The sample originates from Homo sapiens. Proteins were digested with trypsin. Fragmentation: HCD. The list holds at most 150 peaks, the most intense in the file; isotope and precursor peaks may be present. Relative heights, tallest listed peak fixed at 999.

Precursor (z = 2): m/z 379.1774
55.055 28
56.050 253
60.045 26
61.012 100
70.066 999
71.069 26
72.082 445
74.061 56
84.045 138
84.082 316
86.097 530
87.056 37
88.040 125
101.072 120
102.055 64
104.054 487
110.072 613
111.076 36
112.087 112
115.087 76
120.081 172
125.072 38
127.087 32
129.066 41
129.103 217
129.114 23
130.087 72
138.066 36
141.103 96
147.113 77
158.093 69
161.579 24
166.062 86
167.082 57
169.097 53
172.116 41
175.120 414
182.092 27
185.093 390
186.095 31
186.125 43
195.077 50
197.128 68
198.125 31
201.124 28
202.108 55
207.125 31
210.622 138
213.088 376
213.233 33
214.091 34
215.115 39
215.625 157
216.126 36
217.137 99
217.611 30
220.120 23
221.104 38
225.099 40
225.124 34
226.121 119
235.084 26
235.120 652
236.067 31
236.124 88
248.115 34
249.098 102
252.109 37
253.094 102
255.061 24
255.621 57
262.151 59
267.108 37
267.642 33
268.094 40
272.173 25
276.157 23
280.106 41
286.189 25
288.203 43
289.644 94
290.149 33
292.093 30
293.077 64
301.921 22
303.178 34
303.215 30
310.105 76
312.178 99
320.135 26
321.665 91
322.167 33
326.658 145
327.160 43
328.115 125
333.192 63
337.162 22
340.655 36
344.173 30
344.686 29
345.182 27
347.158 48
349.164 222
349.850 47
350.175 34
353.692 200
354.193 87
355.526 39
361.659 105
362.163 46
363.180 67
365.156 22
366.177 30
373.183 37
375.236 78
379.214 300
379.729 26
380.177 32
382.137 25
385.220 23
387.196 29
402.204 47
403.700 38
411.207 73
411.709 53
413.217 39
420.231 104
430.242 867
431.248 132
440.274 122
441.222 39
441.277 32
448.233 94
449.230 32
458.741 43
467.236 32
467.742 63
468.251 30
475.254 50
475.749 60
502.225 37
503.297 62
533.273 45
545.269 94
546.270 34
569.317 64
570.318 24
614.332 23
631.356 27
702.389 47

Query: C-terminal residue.
It is arginine (R).

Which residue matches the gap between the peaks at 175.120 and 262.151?
The spacing of 87.031 matches serine (S), whose residue mass is 87.032.

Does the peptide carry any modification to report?
None.

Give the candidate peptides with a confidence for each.
DPDPASR (prob. 99%)

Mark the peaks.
[(175.120, "y1"), (262.151, "y2"), (333.192, "y3"), (430.242, "y4"), (215.625, "y4^2+"), (545.269, "y5"), (321.665, "y6^2+"), (213.088, "b2"), (328.115, "b3"), (158.093, "y1-NH3"), (413.217, "y4-NH3"), (195.077, "b2-H2O"), (310.105, "b3-H2O"), (88.040, "a1"), (185.093, "a2"), (60.045, "immonium S"), (70.066, "immonium P"), (112.087, "immonium R-NH3"), (129.114, "immonium R"), (71.069, "immonium P 13C"), (186.095, "a2 13C"), (214.091, "b2 13C"), (216.126, "y4^2+ 13C"), (322.167, "y6^2+ 13C"), (431.248, "y4 13C"), (546.270, "y5 13C")]